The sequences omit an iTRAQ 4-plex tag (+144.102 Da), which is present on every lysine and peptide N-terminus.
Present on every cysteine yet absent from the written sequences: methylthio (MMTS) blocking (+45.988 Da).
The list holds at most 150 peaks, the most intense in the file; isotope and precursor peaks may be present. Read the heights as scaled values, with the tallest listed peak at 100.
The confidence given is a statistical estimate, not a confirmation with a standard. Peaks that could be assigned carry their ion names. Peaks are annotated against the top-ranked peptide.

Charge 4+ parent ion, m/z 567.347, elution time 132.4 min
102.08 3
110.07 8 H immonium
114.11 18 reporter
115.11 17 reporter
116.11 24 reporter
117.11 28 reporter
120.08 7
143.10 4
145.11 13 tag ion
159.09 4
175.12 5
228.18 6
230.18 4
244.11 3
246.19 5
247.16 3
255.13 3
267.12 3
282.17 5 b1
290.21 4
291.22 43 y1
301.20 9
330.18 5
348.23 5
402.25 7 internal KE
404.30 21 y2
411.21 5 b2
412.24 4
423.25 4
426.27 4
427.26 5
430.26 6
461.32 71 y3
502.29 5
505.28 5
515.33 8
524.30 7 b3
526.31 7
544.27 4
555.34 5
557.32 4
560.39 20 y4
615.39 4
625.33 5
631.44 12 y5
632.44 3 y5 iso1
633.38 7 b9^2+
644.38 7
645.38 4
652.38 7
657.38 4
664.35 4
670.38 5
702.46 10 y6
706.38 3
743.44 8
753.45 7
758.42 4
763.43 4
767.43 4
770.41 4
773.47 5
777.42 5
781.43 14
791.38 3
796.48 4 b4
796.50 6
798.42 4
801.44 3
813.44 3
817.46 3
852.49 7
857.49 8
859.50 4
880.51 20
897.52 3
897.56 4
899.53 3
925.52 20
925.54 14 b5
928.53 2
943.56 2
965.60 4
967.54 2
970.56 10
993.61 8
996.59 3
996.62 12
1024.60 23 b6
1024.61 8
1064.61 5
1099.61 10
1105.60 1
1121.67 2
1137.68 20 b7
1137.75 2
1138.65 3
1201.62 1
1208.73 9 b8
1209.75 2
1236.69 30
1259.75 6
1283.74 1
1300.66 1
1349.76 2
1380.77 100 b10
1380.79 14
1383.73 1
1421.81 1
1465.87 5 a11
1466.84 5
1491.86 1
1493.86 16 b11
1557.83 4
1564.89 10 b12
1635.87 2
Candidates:
  HEIKEVLAGDIAAAVGLK - 0.99
Modified residues: only the fixed ones
Theoretical neutral mass: 2265.3422 Da
Matched intensity: 53%
Protein: Elongation factor G (fusA, B5ELX6)
Protein positions: 371-388
Neutral mass: 2265.359 Da

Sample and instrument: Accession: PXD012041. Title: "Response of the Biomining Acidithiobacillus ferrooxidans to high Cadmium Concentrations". Species sampled: Acidithiobacillus ferrooxidans ATCC 53993. Sample conditions: strain: ATCC 53993; material: cells; itraq mix: control (114), adapted to 100 mM CdSO4 (115), 60 min shock in 75 mM CdSO4 (116). Peptides were produced with trypsin as the protease. The measurements were made on TripleTOF 5600.